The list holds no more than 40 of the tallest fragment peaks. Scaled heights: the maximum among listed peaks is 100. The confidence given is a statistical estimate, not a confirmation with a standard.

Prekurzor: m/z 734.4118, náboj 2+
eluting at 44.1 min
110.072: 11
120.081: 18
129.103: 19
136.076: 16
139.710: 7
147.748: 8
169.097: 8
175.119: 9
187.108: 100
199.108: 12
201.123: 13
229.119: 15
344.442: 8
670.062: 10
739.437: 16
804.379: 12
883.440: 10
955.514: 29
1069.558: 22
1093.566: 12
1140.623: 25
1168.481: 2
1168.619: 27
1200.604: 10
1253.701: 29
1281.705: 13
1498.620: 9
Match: LSRPATITDNVIPA
Probability correct: 90%
Close rivals: none
Molecular formula: C64H110N18O21
Calculated monoisotopic mass: 1466.8093 Da
Backbone bonds with an ion: 6 of 13
Protein match: Plasminogen (Plg, Q01177)
Measured neutral mass: 1466.809 Da
Stretches of unproven order: L1-S2, R3-I7, T8-D9, P13-A14
Annotation:
187.108 y2
201.123 b2
739.437 b7
955.514 b9
1069.558 b10
1168.619 b11
1281.705 b12
169.097 y2-H2O
1093.566 y11-H2O
1140.623 a11

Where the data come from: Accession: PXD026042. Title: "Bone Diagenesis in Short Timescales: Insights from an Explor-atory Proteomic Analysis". Taxon: Rattus rattus. Sample details: material: limb bone; extract: acid-insoluble guanidine hydrochloride extract. Digestion: trypsin. Acquisition instrument: Q Exactive HF.